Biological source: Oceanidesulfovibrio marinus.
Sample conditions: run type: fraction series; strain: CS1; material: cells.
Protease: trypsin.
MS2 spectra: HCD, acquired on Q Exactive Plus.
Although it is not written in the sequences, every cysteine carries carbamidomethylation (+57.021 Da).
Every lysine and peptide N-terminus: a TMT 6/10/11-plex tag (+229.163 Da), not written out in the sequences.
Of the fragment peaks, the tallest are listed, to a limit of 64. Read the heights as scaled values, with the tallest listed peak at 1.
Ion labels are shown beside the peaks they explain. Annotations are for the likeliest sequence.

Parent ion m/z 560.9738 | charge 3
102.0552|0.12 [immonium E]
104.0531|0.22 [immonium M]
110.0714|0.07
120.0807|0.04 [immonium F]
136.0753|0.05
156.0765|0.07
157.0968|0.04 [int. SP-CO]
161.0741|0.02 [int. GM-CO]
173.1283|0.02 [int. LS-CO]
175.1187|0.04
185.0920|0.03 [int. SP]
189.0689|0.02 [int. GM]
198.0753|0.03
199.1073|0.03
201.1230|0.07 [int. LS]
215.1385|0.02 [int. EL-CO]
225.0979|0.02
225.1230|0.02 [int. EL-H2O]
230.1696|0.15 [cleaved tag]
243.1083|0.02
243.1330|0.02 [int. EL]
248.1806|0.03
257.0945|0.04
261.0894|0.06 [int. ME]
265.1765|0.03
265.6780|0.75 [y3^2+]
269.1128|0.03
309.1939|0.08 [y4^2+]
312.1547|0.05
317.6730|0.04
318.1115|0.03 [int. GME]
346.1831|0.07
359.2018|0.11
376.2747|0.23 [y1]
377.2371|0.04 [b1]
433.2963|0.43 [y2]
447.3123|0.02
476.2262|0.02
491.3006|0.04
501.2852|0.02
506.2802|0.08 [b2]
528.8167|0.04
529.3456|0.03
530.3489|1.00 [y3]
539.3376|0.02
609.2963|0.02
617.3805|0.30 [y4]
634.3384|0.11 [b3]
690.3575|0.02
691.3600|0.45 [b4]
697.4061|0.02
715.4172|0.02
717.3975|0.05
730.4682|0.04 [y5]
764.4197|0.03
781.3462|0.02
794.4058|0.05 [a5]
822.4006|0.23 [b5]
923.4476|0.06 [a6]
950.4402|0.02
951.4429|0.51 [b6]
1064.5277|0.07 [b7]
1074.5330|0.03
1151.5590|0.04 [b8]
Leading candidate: FEQGMELSPGK
Conf.: 0.99
PTMs: only the fixed ones
Molecular formula: C69[13C]8H123N15[15N]2O22S
Calculated mass: 1679.8958 Da
Backbone bonds with an ion: 10 of 10
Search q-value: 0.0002
Neutral mass: 1679.900 Da